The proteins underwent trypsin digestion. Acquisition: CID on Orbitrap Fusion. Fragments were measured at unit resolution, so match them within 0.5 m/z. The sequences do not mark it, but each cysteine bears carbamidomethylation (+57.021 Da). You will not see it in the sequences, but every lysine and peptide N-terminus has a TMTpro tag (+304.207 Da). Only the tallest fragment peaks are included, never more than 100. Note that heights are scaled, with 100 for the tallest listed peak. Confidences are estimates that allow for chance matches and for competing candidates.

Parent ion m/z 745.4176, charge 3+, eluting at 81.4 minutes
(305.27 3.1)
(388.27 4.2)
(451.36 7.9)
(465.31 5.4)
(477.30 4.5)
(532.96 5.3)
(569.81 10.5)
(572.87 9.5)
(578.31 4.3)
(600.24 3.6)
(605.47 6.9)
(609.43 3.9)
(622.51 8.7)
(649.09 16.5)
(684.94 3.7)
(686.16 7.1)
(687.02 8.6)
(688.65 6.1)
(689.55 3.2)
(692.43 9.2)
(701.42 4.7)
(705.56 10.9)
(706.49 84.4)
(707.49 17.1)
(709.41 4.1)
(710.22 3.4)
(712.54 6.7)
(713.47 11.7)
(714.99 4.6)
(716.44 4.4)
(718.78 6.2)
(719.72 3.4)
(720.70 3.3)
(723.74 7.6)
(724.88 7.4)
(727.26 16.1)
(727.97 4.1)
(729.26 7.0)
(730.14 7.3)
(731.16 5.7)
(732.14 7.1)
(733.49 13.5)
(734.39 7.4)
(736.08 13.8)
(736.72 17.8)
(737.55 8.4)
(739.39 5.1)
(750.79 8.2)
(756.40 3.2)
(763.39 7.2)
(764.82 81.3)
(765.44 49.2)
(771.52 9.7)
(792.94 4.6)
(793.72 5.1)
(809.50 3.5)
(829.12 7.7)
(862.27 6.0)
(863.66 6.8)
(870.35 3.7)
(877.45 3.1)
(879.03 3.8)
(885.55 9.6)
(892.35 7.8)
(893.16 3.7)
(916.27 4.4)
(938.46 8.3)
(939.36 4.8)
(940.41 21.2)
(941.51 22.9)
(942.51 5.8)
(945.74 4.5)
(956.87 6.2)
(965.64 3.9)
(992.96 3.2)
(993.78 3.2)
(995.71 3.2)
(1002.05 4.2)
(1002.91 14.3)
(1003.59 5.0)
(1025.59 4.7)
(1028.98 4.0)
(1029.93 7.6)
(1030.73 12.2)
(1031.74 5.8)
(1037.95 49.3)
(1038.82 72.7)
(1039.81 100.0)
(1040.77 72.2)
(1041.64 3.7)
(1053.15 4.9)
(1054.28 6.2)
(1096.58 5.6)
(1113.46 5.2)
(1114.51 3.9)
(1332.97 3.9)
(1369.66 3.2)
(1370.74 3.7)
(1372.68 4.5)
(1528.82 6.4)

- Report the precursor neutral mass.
  2233.231 Da [(m/z − 1.00728) × 3].

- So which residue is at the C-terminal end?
  Lysine (K)

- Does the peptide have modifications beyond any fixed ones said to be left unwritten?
  No, nothing to report.

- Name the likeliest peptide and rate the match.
  CLACESAKPGTK
Confidence: 99%
Lower-ranked matches: none

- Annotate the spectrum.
  y1 451.36; y3 609.43; y4 706.49; y5++ 569.81; y6++ 605.47; y7++ 649.09; y8++ 713.47; y10++ 829.12; y11++ 885.55; b1 465.31; b2 578.31; b4 809.50; b5 938.46; b6 1025.59; b7 1096.58; b8 1528.82; b8++ 764.82; y4 isotope 707.49; b5 isotope 939.36

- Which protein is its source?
  Nuclear pore complex protein Nup153 (NUP153, P49790), residues 871 to 882.

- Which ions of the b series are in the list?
  b1, b2, b4, b5, b6, b7 and b8.